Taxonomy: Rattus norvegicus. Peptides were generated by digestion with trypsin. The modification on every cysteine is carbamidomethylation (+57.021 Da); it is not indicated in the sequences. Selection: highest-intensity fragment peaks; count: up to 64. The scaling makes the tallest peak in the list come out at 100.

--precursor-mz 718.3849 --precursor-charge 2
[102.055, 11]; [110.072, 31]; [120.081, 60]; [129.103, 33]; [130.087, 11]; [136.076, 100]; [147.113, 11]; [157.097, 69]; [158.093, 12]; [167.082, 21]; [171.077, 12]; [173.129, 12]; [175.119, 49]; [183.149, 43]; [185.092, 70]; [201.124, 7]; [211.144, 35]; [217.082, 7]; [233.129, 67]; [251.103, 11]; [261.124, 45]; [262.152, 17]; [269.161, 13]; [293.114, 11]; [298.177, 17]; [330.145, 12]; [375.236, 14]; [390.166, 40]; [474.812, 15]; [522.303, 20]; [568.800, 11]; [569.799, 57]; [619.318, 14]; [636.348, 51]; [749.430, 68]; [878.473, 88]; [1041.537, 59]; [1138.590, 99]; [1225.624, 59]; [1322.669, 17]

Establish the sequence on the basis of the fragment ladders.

Precursor m/z 718.3849 at 2+ works out to 1434.755 Da neutral mass.

From a start of water plus a proton (19.018), the y ions read from the C-terminal end:
y1 175.119: +156.101 = R
y2 262.152: +87.033 = S
y3 375.236: +113.084 = L/I
y4 522.303: +147.067 = F
y5 636.348: +114.045 = N
y6 749.430: +113.082 = L/I
y7 878.473: +129.043 = perhaps E
y8 1041.537: +163.064 = Y
y9 1138.590: +97.053 = P
y10 1225.624: +87.034 = S
y11 1322.669: +97.045 = P
From: last y ion; to: whole peptide (MH+); difference: 113.09 = L/I

b-ion ladder, read starting at the N-terminus, from a single proton (1.007):
b2 211.144: +210.137 = maybe L/I + P; order not shown
b3 298.177: +87.033 = S

Putting the steps together: LPSPY<129.043>LNFLSR. This is not a full sequence. I and L are not distinguished.

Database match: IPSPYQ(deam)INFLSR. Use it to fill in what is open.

Q(deam) weighs 129.043, for the gap of 129.043.
Peptide mass: 1434.751 Da (calculated).

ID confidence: secure, 99%
Identified fragments: 136.076 is imm. Y, 1138.590 is y9, 878.473 is y7, 185.092 is int PS, 157.097 is int PS-CO, 749.430 is y6, 233.129 is int PY-CO, 120.081 is imm. F, 1041.537 is y8, 1225.624 is y10, 569.799 is y9++, 636.348 is y5, 175.119 is y1, 261.124 is int PY, 183.149 is a2, 390.166 is int PYQ(deam), 211.144 is b2, 167.082 is int PS-H2O, 522.303 is y4, 298.177 is b3, 1322.669 is y11, 262.152 is y2, 375.236 is y3, 619.318 is y5-NH3, 173.129 is int LS-CO, 158.093 is y1-NH3, 293.114 is int YQ(deam), 201.124 is int LS